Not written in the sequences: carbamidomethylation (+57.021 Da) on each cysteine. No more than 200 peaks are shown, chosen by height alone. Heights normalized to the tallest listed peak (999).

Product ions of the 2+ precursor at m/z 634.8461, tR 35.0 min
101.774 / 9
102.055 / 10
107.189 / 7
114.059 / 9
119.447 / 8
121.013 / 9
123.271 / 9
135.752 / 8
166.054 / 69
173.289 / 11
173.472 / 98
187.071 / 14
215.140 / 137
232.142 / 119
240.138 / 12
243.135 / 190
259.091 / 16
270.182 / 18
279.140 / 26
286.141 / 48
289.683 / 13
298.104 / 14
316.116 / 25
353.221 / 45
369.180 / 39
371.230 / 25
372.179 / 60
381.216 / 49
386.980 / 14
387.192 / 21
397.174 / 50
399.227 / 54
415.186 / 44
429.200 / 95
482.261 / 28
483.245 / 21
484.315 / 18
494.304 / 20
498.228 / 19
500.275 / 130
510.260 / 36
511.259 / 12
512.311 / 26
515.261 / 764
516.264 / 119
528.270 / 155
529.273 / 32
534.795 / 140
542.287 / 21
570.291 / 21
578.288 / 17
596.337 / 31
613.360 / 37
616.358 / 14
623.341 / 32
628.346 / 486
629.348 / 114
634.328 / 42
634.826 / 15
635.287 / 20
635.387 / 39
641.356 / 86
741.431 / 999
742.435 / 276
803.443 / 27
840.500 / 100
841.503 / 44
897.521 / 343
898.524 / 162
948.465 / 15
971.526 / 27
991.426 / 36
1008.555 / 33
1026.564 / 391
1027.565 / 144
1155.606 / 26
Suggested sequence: LEEGVIIPADGR
Assignment confidence: 0.99
Elemental formula: C55H93N15O19 | Calculated mass: 1267.6772 Da | Bonds covered: 8 of 11 | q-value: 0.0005 | Order taken from the database: P8-D10, G11-R12
Fragment annotation:
  102.055 immonium E
  187.071 int EG
  215.140 a2
  232.142 y2
  243.135 b2
  270.182 int GVI
  286.141 int EGV
  298.104 int EEG-H2O
  316.116 int EEG
  372.179 b3
  399.227 int EGVI
  415.186 int EEGV
  429.200 b4
  500.275 a5
  510.260 b5-H2O
  511.259 b5-H2O isotope
  515.261 y5
  516.264 y5 isotope
  528.270 b5
  529.273 b5 isotope
  613.360 a6
  623.341 b6-H2O
  628.346 y6
  629.348 y6 isotope
  641.356 b6
  741.431 y7
  742.435 y7 isotope
  840.500 y8
  841.503 y8 isotope
  897.521 y9
  898.524 y9 isotope
  1008.555 y10-H2O
  1026.564 y10
  1027.565 y10 isotope
  1155.606 y11

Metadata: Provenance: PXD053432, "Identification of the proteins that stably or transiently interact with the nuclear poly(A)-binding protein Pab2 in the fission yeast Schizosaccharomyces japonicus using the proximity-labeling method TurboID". Sample from Schizosaccharomyces japonicus. Proteins were cut into peptides with trypsin. MS instrument: Orbitrap Fusion | fragmentation: HCD.